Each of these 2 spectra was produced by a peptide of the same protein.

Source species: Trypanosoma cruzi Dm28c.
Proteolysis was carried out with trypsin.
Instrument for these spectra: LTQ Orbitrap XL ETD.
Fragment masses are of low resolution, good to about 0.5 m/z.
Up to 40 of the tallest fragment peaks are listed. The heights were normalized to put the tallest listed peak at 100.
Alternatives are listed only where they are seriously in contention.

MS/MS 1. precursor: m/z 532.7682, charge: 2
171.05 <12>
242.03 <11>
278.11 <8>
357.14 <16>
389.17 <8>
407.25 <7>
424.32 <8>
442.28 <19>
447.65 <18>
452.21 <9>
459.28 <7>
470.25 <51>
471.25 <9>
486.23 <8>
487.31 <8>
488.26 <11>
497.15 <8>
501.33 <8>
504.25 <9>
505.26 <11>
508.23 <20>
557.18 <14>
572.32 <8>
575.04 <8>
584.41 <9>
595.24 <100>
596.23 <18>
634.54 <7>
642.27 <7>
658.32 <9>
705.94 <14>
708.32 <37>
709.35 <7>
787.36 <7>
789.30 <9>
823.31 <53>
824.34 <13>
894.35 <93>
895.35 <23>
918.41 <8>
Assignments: 595.24 y5 | 894.35 y8 | 823.31 y7 | 470.25 b5 | 708.32 y6 | 895.35 y8+i | 508.23 y4 | 596.23 y5+i | 447.65 y8^2 | 357.14 b4 | 557.18 b6 | 824.34 y7+i | 171.05 b2 | 242.03 b3 | 452.21 b5-18 | 471.25 b5+i | 504.25 y9^2 | 658.32 b7 | 918.41 b9 | 278.11 y2 | 389.17 y3-18 | 407.25 y3 | 787.36 b8 | 709.35 y6+i
Call: GLADISTEMK
Conf.: very strong
Alternatives: none

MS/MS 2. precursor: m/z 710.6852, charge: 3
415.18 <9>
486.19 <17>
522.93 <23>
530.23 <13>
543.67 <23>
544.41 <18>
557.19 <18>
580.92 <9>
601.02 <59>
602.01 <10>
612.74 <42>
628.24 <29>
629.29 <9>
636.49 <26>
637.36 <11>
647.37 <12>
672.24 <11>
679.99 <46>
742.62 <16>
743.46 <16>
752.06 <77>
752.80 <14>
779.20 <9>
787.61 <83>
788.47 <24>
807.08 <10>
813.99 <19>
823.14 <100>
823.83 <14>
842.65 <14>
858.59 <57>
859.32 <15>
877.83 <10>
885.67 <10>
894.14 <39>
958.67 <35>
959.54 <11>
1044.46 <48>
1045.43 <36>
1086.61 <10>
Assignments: 823.14 y18^2 | 787.61 y17^2 | 752.06 y16^2 | 601.02 y12^2 | 858.59 y19^2 | 1044.46 y11 | 679.99 y14^2 | 894.14 y20^2 | 1045.43 y11+i | 958.67 y21^2 | 628.24 b7 | 636.49 y13^2 | 522.93 y11^2 | 543.67 b12^2 | 813.99 y18-18^2 | 557.19 b6 | 486.19 b5 | 859.32 b10 | 842.65 b19^2 | 647.37 y6 | 877.83 b20^2 | 1086.61 b12 | 807.08 b18^2 | 415.18 b4
Call: DVEAAAASGSARPSAAAEAAQTK
Conf.: very strong
Alternatives: none

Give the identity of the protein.
dihydrolipoyllysine-residue acetyltransferase (TCDM_04768, V5BFP9).

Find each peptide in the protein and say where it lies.
DVEAAAASGSARPSAAAEAAQTK (185-207), GLADISTEMK (351-360).

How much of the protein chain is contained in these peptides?
Sequence coverage: 33/471 residues, 7%.